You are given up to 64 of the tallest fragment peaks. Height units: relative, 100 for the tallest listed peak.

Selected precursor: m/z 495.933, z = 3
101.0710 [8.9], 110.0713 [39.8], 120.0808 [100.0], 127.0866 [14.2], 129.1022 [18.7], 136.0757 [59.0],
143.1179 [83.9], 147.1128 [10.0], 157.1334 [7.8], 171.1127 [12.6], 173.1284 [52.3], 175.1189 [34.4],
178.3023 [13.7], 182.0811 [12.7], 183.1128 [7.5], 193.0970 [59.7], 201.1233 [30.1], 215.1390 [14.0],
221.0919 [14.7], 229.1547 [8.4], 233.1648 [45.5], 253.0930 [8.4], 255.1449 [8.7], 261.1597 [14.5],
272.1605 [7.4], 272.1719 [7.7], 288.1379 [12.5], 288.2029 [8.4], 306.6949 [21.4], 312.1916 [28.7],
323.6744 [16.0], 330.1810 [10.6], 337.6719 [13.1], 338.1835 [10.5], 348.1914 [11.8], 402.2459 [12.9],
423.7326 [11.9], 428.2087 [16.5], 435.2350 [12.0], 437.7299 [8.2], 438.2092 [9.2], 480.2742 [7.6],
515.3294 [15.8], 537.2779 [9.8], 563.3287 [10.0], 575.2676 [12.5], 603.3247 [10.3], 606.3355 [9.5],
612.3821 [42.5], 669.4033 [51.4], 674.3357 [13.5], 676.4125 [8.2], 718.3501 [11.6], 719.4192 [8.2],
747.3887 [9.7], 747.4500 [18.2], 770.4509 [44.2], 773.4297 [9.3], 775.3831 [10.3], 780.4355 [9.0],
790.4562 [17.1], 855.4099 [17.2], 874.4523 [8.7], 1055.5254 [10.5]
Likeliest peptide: GLFISIHDKGHVY (fairly confident, 85%); or another sequence or form (doubtful, 15%)
Modifications: none
Monoisotopic mass: 1484.7776 Da
Share of listed intensity explained: 33%
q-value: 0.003
Protein match: Malic enzyme (O3P69_009374, A0AAW0SV84)
Location: 156-168
Organism: Scylla paramamosain
Precursor neutral mass: 1484.777 Da
Termini: one end was not made by the enzyme
Peak annotations: 110.0713 -> immonium H; 120.0808 -> immonium F; 136.0757 -> immonium Y; 143.1179 -> a(2); 171.1127 -> b(2); 182.0811 -> y(1); 330.1810 -> int. FIS-H2O; 338.1835 -> int. SIH; 348.1914 -> int. FIS; 428.2087 -> y(7)(2+); 438.2092 -> int. HDKG; 603.3247 -> y(5); 718.3501 -> y(6); 855.4099 -> y(7); 1055.5254 -> y(9)

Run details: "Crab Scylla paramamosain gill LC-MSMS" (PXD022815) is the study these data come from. Sample: Scylla paramamosain. For digestion, trypsin was used. Fragment spectra were generated by HCD and measured on Orbitrap Fusion Lumos.